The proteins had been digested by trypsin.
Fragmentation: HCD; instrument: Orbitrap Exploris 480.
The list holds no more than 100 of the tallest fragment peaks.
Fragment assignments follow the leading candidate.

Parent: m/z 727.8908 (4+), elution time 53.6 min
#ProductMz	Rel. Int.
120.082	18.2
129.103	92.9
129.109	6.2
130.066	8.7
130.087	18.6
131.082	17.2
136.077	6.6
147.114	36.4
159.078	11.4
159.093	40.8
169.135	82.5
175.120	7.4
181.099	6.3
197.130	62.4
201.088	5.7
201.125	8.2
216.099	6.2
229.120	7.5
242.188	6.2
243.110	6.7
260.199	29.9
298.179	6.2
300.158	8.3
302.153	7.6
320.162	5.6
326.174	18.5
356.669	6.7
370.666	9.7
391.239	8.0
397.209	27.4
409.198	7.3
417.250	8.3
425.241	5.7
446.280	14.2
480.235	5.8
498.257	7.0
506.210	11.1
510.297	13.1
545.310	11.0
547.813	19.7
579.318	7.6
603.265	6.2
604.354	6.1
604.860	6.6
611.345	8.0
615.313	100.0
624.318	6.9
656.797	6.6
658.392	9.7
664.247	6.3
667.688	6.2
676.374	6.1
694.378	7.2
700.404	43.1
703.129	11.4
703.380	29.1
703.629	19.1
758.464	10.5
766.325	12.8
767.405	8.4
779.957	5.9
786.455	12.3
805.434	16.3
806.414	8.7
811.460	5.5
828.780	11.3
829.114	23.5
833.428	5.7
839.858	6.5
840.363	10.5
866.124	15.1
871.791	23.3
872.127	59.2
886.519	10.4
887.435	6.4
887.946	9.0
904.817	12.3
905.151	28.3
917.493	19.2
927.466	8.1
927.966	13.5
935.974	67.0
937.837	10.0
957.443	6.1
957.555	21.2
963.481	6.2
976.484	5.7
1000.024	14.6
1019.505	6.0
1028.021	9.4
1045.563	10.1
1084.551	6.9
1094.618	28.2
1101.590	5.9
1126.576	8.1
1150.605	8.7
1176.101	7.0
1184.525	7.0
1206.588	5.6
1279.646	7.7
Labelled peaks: 147.114 y1 +K | 260.199 y2 +L | 446.280 y3 +W | 758.464 y6 +AQL | 886.519 y7 +Q | 957.555 y8 +A | 1094.618 y9 +H | 547.813 y9^2+ | 604.354 y10^2+ +I | 935.974 y15^2+ | 624.318 y15^3+ | 1000.024 y16^2+ +K | 1150.605 y19^2+ +TTV | 767.405 y19^3+ | 828.780 y21^3+ +AL | 871.791 y22^3+ +E | 904.817 y23^3+ +V | 703.129 y24^4+ +P | 197.130 b2 +VP | 425.241 b4 +VE | 811.460 b8 | 129.103 y1-H2O | 130.087 y1-NH3 | 242.188 y2-H2O | 927.466 y15-NH3^2+ | 169.135 a2 | 300.158 int(VEA) | 326.174 int(PVE) | 397.209 int(PVEA) | 510.297 int(PVEAL) | 611.345 int(PVEALT) | 664.247 int(PYC[+57.0215]NE) | 136.077 immonium Y | 159.093 immonium W | 604.860 y10^2+ isotope | 703.380 y24^4+ isotope | 703.629 y24^4+ 2nd isotope | 829.114 y21^3+ isotope | 872.127 y22^3+ isotope | 905.151 y23^3+ isotope | 927.966 y15-NH3^2+ isotope
Candidate sequences:
  VPVEALTTVKPYC[+57.0215]NEIHAQAQLWLK: near certain, 99%
Modifications: carbamidomethylation on C13 | Molecular formula: C133H210N34O37S | Theoretical neutral mass: 2907.5317 Da | Mass error: +0.8 ppm | Explained intensity: 60% | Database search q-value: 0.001 | Termini: one end was not made by the enzyme | Stretches of unproven order: A5-L6, P11-E15, A20-L22